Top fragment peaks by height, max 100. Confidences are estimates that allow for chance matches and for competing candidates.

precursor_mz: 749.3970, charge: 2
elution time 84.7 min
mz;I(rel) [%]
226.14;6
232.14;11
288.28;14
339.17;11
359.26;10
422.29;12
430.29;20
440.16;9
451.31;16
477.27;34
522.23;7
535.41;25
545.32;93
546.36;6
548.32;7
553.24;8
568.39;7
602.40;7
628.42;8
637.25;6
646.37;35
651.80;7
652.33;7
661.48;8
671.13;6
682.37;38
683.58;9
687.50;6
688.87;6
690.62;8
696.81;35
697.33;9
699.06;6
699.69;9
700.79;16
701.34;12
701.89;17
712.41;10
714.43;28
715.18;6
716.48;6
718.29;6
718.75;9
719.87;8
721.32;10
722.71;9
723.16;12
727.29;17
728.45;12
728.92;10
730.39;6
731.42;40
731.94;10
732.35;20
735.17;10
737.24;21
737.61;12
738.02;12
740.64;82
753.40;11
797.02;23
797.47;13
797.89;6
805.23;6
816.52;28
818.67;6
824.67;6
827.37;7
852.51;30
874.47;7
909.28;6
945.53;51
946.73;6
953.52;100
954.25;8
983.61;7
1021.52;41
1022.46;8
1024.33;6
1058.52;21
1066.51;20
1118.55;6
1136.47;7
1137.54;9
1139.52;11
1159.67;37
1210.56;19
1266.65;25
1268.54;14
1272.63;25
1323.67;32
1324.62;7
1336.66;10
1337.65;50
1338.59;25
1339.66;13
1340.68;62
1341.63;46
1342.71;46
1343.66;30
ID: [+304.2071]-GDFLTDLAEGR
Certainty: 0.98
Runners-up: n/a
Mods: a TMTpro tag on the N-terminus; Elemental formula: C59[13C]7H105N15[15N]2O22; Calculated monoisotopic mass: 1496.7796 Da; Bonds covered: 8 of 10; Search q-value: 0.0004; Precursor neutral mass: 1496.779 Da
Marked peaks: 232.14 is y2+, 477.27 is b2+, 545.32 is y5+, 546.36 is y5+ M+1, 740.64 is prec-H2O++, 874.47 is y8+, 953.52 is b6+, 1021.52 is y9+, 1022.46 is y9+ M+1, 1066.51 is b7+, 1118.55 is y10-H2O+, 1136.47 is y10+, 1137.54 is b8+, 1266.65 is b9+, 1323.67 is b10+, 1324.62 is b10+ M+1

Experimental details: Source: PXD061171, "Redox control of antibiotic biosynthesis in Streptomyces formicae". The sample under study is from Streptomyces formicae. Recorded for this sample: material: whole-cell biomass; medium: SFM agar; time: 5 days growth. The peptides come from proteins digested with trypsin. Fragment spectra were generated by CID and measured on Orbitrap Eclipse. The fragment scans are low resolution (about ±0.5 m/z).